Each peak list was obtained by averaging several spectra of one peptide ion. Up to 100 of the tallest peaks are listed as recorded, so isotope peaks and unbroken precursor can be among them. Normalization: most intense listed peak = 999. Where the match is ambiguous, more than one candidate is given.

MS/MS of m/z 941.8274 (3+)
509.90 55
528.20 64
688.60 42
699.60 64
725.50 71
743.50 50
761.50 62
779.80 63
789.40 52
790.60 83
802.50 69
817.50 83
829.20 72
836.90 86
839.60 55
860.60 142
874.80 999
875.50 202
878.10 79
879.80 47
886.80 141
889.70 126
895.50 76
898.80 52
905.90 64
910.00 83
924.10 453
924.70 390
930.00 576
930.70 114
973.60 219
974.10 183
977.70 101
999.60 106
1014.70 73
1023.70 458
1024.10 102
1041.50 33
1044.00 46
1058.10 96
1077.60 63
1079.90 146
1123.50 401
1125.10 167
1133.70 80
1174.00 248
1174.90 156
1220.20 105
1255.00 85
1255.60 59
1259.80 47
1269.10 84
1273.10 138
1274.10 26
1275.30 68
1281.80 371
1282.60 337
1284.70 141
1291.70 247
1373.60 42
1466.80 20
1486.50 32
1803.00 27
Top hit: EKGYTSLVVVPVGHHSVEDFNATLPK
Assignment confidence: 99%
Modifications: none | Chemical formula: C128H199N33O39 | Theoretical neutral mass: 2822.4603 Da | Backbone bonds with an ion: 11 of 25 | Organism: Escherichia coli | Order not shown by the fragments: E1-G3, Y4-T5, P11-V12, G13-S16, V17-E18, F20-K26
Peak assignments: [(761.50, "b7-H2O"), (779.80, "b7"), (790.60, "y7"), (860.60, "b8-H2O"), (874.80, "y16^2"), (886.80, "b17-H2O^2"), (905.90, "y8"), (924.10, "y17^2"), (973.60, "y18^2"), (977.70, "b9"), (1079.90, "y20^2"), (1123.50, "y21^2"), (1133.70, "y10"), (1174.00, "b11 or y22^2"), (1255.00, "b12-H2O"), (1255.60, "y23^2"), (1273.10, "b12"), (1274.10, "b12 13C"), (1281.80, "b24-H2O^2")]

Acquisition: Material from Escherichia coli was analysed. Note that fragmentation was by CID. Low-resolution MS/MS; allow 0.5 m/z on fragment masses.